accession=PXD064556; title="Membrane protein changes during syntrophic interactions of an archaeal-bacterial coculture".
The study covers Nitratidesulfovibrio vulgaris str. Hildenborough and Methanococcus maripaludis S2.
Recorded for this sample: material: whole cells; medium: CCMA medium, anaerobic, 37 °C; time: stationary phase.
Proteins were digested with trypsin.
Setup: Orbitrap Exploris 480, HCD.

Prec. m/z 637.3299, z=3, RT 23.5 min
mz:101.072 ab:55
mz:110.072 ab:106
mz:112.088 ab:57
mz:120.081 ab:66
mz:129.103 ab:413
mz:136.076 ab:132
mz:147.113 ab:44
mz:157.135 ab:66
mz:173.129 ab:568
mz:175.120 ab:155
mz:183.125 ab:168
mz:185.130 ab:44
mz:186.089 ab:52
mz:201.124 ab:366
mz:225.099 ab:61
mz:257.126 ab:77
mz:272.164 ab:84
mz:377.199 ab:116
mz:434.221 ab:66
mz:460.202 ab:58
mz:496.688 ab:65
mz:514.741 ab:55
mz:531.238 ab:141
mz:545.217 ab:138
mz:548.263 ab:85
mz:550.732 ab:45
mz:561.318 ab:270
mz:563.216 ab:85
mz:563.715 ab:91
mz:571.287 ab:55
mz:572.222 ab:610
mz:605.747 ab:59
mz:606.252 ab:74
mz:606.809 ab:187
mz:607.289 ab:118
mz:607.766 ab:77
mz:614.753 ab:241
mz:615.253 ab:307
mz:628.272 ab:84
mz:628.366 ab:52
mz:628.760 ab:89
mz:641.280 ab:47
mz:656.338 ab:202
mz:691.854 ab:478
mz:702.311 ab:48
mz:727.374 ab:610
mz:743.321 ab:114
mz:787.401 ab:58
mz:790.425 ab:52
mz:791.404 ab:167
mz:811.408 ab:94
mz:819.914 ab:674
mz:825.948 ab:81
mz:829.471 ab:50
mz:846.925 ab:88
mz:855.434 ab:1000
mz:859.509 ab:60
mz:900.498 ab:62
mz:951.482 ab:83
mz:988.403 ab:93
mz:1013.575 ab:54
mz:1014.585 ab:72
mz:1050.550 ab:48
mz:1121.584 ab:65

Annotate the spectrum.
175.120 = y1, 377.199 = y3, 514.741 = y9++, 571.287 = y10++, 656.338 = y12++, 691.854 = y13++, 727.374 = y14++, 791.404 = y15++, 819.914 = y16++, 855.434 = y17++, 201.124 = b2, 272.164 = b3, 811.408 = y16-NH3++, 846.925 = y17-NH3++, 173.129 = a2, 186.089 = internal GQ, 257.126 = internal AGQ, 101.072 = imm(Q), 110.072 = imm(H), 112.088 = imm(R-NH3)

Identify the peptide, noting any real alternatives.
SLAGQAAVALGHGREDMAR (secure, 99%)
Likely also present: LANEHGVMVVAVKPAAFR (3+, m/z 637.03): 185.130 = b2, 561.318 = y5, 951.482 = b9, 1050.550 = b10, 1121.584 = b11